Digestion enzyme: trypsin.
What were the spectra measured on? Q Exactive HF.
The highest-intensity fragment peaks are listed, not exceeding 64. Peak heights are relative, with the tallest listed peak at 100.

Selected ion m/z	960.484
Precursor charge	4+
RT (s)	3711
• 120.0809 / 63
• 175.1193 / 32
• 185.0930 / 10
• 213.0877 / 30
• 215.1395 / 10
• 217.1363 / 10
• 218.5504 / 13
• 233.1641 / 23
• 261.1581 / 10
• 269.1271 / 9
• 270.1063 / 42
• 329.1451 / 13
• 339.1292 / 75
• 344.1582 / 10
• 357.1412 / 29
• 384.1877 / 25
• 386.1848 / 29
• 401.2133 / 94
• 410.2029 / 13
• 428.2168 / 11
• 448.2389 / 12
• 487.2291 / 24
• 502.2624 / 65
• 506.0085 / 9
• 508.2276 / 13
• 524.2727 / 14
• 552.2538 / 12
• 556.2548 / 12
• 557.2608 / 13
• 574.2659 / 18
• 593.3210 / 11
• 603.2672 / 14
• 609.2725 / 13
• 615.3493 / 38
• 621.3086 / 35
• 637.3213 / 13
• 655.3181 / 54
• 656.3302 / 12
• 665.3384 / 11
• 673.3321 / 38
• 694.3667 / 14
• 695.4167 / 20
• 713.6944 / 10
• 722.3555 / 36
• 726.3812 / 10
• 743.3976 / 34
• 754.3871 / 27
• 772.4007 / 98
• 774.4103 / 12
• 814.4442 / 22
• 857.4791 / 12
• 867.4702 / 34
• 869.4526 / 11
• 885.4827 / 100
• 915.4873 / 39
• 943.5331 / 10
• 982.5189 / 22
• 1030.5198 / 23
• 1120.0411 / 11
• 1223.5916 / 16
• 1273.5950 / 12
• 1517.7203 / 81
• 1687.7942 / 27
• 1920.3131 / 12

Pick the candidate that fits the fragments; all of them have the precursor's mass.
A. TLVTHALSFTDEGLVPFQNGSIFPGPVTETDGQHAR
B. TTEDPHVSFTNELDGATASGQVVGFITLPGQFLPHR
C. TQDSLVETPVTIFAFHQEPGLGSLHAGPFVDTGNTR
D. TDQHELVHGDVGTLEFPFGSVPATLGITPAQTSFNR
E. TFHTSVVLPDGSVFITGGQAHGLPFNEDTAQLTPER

E, sequence TFHTSVVLPDGSVFITGGQAHGLPFNEDTAQLTPER. How many b and y ions does each candidate match? 4 for A, 1 for B, 1 for C, 2 for D and 19 for E.

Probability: 0.99
Peaks accounted for: 175.12 = y1 | 401.21 = y3 | 502.26 = y4 | 615.35 = y5 | 743.40 = y6 | 814.44 = y7 | 915.49 = y8 | 1030.52 = y9 | 1273.60 = y11 | 1517.72 = y13 | 1120.04 = y21++ | 386.18 = b3 | 487.23 = b4 | 574.27 = b5 | 673.33 = b6 | 772.40 = b7 | 885.48 = b8 | 982.52 = b9 | 621.31 = b12++ | 384.19 = y3-NH3 | 726.38 = y6-NH3 | 556.25 = b5-H2O | 655.32 = b6-H2O | 754.39 = b7-H2O | 867.47 = b8-H2O | 1223.59 = b12-H2O | 185.09 = int PD-CO | 213.09 = int PD | 215.14 = int IT | 233.16 = int FI-CO | 261.16 = int FI | 270.11 = int PDG | 344.16 = int TGGQ | 357.14 = int PDGS | 120.08 = imm F